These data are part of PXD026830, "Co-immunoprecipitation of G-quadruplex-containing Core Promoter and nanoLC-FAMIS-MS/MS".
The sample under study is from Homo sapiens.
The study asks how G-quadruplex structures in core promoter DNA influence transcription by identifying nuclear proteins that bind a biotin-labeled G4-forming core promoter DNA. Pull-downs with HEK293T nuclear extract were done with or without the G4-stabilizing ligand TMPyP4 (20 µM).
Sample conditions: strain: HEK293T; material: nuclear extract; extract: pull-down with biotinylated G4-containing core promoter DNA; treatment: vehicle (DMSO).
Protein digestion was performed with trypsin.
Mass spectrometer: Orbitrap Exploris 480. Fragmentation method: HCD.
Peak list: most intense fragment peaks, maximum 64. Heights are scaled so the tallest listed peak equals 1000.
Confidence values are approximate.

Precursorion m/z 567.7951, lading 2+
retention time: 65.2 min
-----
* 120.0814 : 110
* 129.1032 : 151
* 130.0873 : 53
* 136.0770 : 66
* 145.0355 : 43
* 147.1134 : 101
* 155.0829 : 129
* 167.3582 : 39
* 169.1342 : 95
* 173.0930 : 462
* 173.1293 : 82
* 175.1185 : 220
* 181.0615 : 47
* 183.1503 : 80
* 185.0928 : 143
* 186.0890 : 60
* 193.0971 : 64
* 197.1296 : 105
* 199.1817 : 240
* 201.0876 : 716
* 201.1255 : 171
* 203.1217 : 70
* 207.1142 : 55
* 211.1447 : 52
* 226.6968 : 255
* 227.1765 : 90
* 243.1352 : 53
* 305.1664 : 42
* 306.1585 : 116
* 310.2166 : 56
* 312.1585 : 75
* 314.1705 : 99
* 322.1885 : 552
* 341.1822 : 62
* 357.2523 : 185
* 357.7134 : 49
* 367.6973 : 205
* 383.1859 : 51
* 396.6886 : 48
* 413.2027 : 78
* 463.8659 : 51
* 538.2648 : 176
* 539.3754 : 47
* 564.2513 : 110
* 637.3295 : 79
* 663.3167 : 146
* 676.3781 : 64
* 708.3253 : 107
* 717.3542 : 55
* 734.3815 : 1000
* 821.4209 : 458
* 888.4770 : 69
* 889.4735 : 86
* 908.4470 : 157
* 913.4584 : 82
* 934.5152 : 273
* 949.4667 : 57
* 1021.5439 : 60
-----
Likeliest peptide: AELSPVTDFR (prob. 99%)
PTMs: none | Precursor error: +3.5 ppm | Explained intensity: 62% | Protein: Splicing factor U2AF 35 kDa subunit (U2AF1, Q01081) | Taxon: Homo sapiens | Observed mass: 1133.576 Da | Cleavage: one end was not made by the enzyme | Order not fixed by the main ion series: A1-E2, T7-D8
Assigned peaks: 734.3815 y6, 201.0876 b2, 322.1885 y2, 173.0930 a2, 821.4209 y7, 934.5152 y8, 175.1185 y1, 367.6973 y6^2+, 538.2648 y4, 201.1255 int(LS), 185.0928 int(SP), 120.0814 F immonium, 197.1296 int(PV), 314.1705 b3, 169.1342 int(PV-CO), 173.1293 int(LS-CO), 637.3295 y5, 413.2027 int(PVTD), 717.3542 y6-NH3, 243.1352 int(EL), 383.1859 b4-H2O, 305.1664 y2-NH3